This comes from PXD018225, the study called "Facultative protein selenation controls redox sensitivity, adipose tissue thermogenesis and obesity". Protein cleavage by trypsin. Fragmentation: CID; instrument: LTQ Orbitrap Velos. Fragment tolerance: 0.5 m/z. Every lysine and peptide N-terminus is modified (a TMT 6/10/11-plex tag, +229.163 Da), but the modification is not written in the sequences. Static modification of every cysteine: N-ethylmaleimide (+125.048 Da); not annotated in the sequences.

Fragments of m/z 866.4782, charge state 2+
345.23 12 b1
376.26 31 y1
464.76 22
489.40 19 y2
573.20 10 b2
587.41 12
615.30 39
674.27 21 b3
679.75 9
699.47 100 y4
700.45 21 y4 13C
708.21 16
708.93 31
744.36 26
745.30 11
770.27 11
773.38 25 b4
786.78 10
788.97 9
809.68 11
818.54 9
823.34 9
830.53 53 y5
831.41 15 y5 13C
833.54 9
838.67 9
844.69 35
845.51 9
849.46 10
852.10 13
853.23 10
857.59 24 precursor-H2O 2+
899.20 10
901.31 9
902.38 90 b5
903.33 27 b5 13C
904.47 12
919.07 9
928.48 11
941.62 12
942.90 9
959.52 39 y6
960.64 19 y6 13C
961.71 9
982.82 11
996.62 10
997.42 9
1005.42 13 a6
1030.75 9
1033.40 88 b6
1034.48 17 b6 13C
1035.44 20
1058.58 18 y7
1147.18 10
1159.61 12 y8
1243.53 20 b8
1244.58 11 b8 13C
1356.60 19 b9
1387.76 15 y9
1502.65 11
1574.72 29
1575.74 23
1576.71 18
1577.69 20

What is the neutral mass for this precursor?
M = (m/z − 1.00728) × 2 = 1730.942 Da.

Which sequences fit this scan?
- DCTVEMPILK, probability 0.99

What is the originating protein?
C-terminal-binding protein 1 (Ctbp1, O88712), residues 37 to 46; it is shared, with other genes numbering 1.

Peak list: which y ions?
y1, y2, y4, y5, y6, y7, y8 and y9.